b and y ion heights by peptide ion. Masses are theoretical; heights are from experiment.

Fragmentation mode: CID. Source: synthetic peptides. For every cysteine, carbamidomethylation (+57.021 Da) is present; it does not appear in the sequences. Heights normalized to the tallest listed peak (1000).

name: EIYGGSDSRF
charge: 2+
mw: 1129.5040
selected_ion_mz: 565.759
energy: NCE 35
mz: [166.086, 243.134, 306.143, 322.187, 363.164, 406.197, 409.219, 444.696, 463.219, 483.220, 501.238, 520.240, 524.246, 607.272, 611.278, 668.300, 722.299, 725.321, 809.331, 888.385, 965.432, 1001.469]
relInt: [19, 85, 1, 36, 4, 27, 121, 1000, 26, 74, 9, 12, 147, 10, 135, 188, 30, 378, 4, 325, 11, 1]
annotation: ["y1", "b2", "y5 2+", "y2", "y7 2+", "b3", "y3", "y8 2+", "b4", "b9 2+", "y9 2+", "b5", "y4", "b6", "y5", "y6", "b7", "y7", "b8", "y8", "b9", "y9"]

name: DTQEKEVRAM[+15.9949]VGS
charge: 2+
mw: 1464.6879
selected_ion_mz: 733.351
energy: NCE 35
mz: [217.082, 262.140, 345.140, 366.164, 368.195, 409.175, 415.698, 474.183, 480.212, 493.749, 496.763, 529.267, 561.285, 602.785, 625.314, 636.313, 652.319, 675.838, 680.830, 735.382, 830.389, 864.424, 986.490, 992.519, 1057.527, 1121.562, 1204.563, 1249.620, 1303.631, 1360.653]
relInt: [6, 9, 41, 1, 22, 15, 6, 194, 36, 20, 52, 30, 53, 234, 65, 270, 311, 1000, 212, 12, 147, 441, 110, 286, 102, 138, 26, 14, 2, 1]
annotation: ["b2", "y3", "b3", "b6 2+", "y7 2+", "y4", "b7 2+", "b4", "y5", "b8 2+", "y9 2+", "b9 2+", "y10 2+", "b10 2+", "y11 2+", "y6", "b11 2+", "y12 2+", "b12 2+", "y7", "b7", "y8", "b8", "y9", "b9", "y10", "b10", "y11", "b11", "b12"]

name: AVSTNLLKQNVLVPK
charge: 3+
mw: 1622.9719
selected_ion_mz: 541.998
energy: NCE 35
mz: [171.113, 172.121, 244.166, 258.145, 335.218, 343.234, 359.193, 399.248, 414.253, 456.318, 463.295, 473.235, 478.282, 519.837, 555.386, 576.379, 584.838, 586.320, 633.401, 641.380, 669.429, 683.924, 690.914, 699.404, 727.440, 739.440, 776.975, 797.488, 827.499, 925.583, 955.557, 1038.667, 1069.600, 1151.751, 1168.668, 1281.753]
relInt: [44, 3, 87, 8, 5, 45, 3, 8, 14, 153, 28, 19, 15, 73, 25, 33, 171, 28, 24, 125, 18, 44, 164, 24, 1000, 15, 11, 18, 9, 1, 6, 1, 4, 1, 1, 1]
annotation: ["b2", "y3 2+", "y2", "b3", "y6 2+", "y3", "b4", "y7 2+", "b8 2+", "y4", "y8 2+", "b5", "b9 2+", "y9 2+", "y5", "y10 2+", "b11 2+", "b6", "y11 2+", "b12 2+", "y6", "y12 2+", "b13 2+", "b7", "y13 2+", "b14 2+", "y14 2+", "y7", "b8", "y8", "b9", "y9", "b10", "y10", "b11", "b12"]

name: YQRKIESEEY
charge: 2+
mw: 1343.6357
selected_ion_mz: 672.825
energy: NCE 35
mz: [292.129, 311.124, 345.208, 409.730, 440.166, 448.230, 449.214, 453.246, 517.767, 527.198, 527.264, 576.325, 582.288, 591.293, 656.241, 689.409, 769.325, 818.452, 897.420, 905.484, 1034.526, 1053.521, 1163.569, 1181.580]
relInt: [80, 50, 16, 50, 17, 118, 21, 37, 240, 71, 71, 191, 1000, 446, 93, 261, 17, 500, 57, 77, 261, 68, 32, 9]
annotation: ["b2", "y2", "b5 2+", "b6 2+", "y3", "b3", "y7 2+", "b7 2+", "b8 2+", "y4", "y8 2+", "b4", "b9 2+", "y9 2+", "y5", "b5", "y6", "b6", "y7", "b7", "b8", "y8", "b9", "y9"]

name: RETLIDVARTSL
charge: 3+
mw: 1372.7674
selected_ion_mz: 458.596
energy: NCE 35
mz: [132.102, 143.579, 219.134, 238.645, 274.164, 286.151, 307.187, 320.182, 323.698, 364.701, 381.211, 387.199, 414.235, 437.753, 449.753, 476.283, 494.295, 500.283, 527.804, 544.819, 547.320, 578.328, 609.340, 613.367, 621.844, 646.388, 728.394, 761.415, 827.462, 874.499]
relInt: [26, 1, 30, 1, 22, 13, 127, 44, 218, 135, 646, 2, 594, 111, 413, 246, 2, 280, 190, 3, 704, 137, 3, 384, 1000, 114, 276, 172, 6, 2]
annotation: ["y1", "b2 2+", "y2", "y4 2+", "y5 2+", "b2", "b5 2+", "y3", "y6 2+", "b6 2+", "y7 2+", "b3", "b7 2+", "y8 2+", "b8 2+", "y4", "y9 2+", "b4", "b9 2+", "y10 2+", "y5", "b10 2+", "y11 2+", "b5", "b11 2+", "y6", "b6", "y7", "b7", "y8"]

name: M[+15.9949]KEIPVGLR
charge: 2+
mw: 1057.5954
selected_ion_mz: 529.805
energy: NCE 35
mz: [175.119, 271.176, 276.138, 288.203, 308.162, 345.224, 386.207, 392.240, 405.180, 442.749, 444.293, 456.287, 518.264, 541.346, 615.317, 654.430, 714.385, 771.407, 783.472, 884.491, 911.567]
relInt: [38, 10, 165, 16, 8, 66, 10, 16, 256, 22, 40, 56, 421, 1000, 25, 553, 36, 13, 591, 34, 40]
annotation: ["y1", "y5 2+", "b2", "y2", "b5 2+", "y3", "b7 2+", "y7 2+", "b3", "b8 2+", "y4", "y8 2+", "b4", "y5", "b5", "y6", "b6", "b7", "y7", "b8", "y8"]